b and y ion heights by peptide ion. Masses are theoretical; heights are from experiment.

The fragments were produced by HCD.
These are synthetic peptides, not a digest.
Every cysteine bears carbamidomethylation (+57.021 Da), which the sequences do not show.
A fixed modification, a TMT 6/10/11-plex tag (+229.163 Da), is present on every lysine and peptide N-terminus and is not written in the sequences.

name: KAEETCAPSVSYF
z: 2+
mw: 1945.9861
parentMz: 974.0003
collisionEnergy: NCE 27
m_z: [166.086,329.150,416.182,515.250,587.428,589.318,624.837,658.465,673.363,699.335,716.879,766.413,770.372,787.508,809.929,891.461,916.550,1017.598,1177.629,1248.666,1432.751,1531.819,1618.851]
intensity: [3,16,4,2,9,30,100,3,15,37,81,57,5,7,69,12,9,7,13,42,3,2,1]
assignment: ["y1","y2","y3","y4","b1","b6++","b7++","b2","b8++","y6","b9++","b10++","y7","b3","b11++","b12++","b4","b5","b6","b7","b9","b10","b11"]

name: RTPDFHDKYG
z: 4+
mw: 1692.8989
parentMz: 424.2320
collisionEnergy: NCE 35
m_z: [193.639,239.103,244.163,328.514,350.203,366.856,423.737,424.727,485.942,492.267,498.261,549.780,596.361,604.301,699.399,711.387,846.467]
intensity: [3,6,2,16,100,34,33,12,11,18,2,20,12,1,4,9,2]
assignment: ["b1++","y2","b2++","b6+++","b4++","b7+++","b5++","y5++","b8+++","b6++","y6++","b7++","y3","y8++","b4","y4","b5"]

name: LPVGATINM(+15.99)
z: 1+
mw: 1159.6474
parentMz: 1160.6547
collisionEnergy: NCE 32
m_z: [166.053,280.096,343.254,393.180,440.307,494.228,539.375,596.397,622.286,667.434,721.355,768.482,818.408,881.566,995.609]
intensity: [2,16,100,4,14,3,39,30,4,43,1,74,31,44,34]
assignment: ["y1","y2","b1","y3","b2","y4","b3","b4","y6","b5","y7","b6","y8","b7","b8"]

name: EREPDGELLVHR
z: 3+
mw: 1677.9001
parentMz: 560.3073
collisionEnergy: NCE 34
m_z: [175.119,258.161,312.178,319.211,322.682,359.213,411.246,412.243,428.722,457.232,518.283,521.754,524.330,578.296,634.838,637.414,660.855,684.372,752.901,766.457,823.478,856.436,1035.558,1268.668,1367.737]
intensity: [37,7,5,1,12,2,7,2,100,2,3,10,7,11,20,7,3,17,8,2,34,1,5,2,2]
assignment: ["y1","b2++","y2","y5++","b3++","b1","y3","y7++","b5++","b6++","y9++","b7++","y4","b8++","b9++","y5","y11++","b10++","b11++","y6","y7","b5","y9","b9","b10"]

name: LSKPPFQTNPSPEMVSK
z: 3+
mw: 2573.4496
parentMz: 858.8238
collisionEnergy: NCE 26
m_z: [343.254,376.276,394.276,460.260,463.308,552.302,562.376,564.863,628.892,679.416,693.417,736.437,784.964,787.544,828.480,894.464,919.512,941.527,1006.544,1100.098,1103.597,1116.609,1217.640,1471.867]
intensity: [7,27,7,13,20,13,7,13,27,20,13,100,7,20,67,13,53,7,7,7,40,13,7,13]
assignment: ["b1","y1","b3++","y6++","y2","y8++","y3","b6++","b7++","b8++","y4","b9++","b10++","b3","b11++","y14++","y6","b13++","y7","b16++","y8","y16++","y9","b9"]

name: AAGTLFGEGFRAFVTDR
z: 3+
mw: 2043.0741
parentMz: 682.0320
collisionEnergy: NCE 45
m_z: [175.119,290.146,301.207,372.244,391.194,429.266,490.262,530.314,534.783,637.330,643.398,668.864,701.349,704.383,708.367,777.917,790.466,836.926,847.488,872.444,935.488,976.530,1033.552]
intensity: [100,6,24,15,7,25,9,62,8,10,34,5,2,2,19,3,8,1,11,2,2,6,5]
assignment: ["y1","y2","b1","b2","y3","b3","y4","b4","y9++","y5","b5","b11++","y12++","b12++","y6","b13++","b6","y15++","b7","y16++","b16++","b8","b9"]

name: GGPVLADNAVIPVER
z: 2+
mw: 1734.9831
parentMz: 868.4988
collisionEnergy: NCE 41
m_z: [175.119,287.192,304.162,344.213,403.230,441.266,500.283,540.334,613.367,653.418,712.435,724.456,783.472,839.482,897.515,953.525,1012.542,1024.562,1083.579,1123.631,1196.663,1236.715,1392.785]
intensity: [100,43,12,57,4,15,70,73,12,41,5,14,8,30,47,17,6,21,9,10,5,2,1]
assignment: ["y1","b1","y2","b2","y3","b3","y4","b4","y5","b5","y6","b6","y7","b7","y8","b8","y9","b9","y10","b10","y11","b11","y13"]